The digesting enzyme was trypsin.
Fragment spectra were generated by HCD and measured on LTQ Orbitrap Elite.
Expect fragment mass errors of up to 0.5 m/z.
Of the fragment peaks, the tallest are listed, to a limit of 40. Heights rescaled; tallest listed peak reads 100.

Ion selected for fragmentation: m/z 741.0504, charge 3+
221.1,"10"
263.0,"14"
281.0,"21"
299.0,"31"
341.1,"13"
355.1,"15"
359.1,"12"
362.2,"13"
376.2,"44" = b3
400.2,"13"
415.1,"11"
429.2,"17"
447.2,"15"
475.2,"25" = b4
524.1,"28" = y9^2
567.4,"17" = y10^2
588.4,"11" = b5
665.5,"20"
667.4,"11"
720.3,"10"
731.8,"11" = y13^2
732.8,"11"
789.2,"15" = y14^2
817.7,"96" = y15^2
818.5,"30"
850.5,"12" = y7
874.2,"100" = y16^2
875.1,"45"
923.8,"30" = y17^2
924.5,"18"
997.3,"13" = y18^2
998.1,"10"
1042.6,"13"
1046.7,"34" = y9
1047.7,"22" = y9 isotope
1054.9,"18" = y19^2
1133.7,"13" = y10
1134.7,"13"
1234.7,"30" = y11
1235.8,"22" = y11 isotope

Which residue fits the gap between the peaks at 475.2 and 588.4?
Gap of 113.2 observed, consistent with residue mass 113.1 for leucine or isoleucine (L/I).

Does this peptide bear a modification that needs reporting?
Yes, the peptide bears oxidation on M3.

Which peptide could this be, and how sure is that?
LDM[Oxidation]VLGNDITSPVAIKEFDK
Match confidence: firm

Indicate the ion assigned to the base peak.
The ion y16^2 gives the peak at m/z 874.2; it corresponds to the last 16 residues (LGNDITSPVAIKEFDK), charge 2+.